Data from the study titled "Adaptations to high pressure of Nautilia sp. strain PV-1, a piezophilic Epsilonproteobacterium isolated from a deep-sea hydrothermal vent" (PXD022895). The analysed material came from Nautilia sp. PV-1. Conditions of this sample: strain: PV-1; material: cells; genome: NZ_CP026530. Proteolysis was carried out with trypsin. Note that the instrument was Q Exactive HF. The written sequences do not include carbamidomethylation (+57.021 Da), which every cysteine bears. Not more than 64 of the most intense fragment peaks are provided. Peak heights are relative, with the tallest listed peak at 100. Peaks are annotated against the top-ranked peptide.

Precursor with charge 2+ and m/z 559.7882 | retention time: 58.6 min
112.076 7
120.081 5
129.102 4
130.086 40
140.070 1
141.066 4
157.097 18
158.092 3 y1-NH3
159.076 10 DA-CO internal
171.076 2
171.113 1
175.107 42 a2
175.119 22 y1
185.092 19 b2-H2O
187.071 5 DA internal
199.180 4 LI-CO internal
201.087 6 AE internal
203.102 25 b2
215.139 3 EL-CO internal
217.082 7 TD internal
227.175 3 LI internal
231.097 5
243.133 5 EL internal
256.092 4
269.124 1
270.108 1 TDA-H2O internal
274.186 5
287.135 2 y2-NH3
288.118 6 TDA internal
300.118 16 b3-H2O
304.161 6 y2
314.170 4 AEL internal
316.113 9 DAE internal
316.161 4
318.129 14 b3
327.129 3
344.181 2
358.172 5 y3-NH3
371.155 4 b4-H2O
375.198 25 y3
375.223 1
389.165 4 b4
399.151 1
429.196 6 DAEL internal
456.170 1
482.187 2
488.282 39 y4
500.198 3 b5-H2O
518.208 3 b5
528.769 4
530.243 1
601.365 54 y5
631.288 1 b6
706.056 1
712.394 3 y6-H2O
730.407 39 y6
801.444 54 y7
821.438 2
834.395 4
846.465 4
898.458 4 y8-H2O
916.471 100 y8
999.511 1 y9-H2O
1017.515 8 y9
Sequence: TTDAELIAER
Posterior probability: 99%
Modified residues: none
Chemical formula: C46H79N13O19
Calculated monoisotopic mass: 1117.5615 Da
Error: +0.3 ppm
Explained intensity: 82%
Bonds covered: 9 of 9
Observed mass: 1117.562 Da
Order taken from the database: none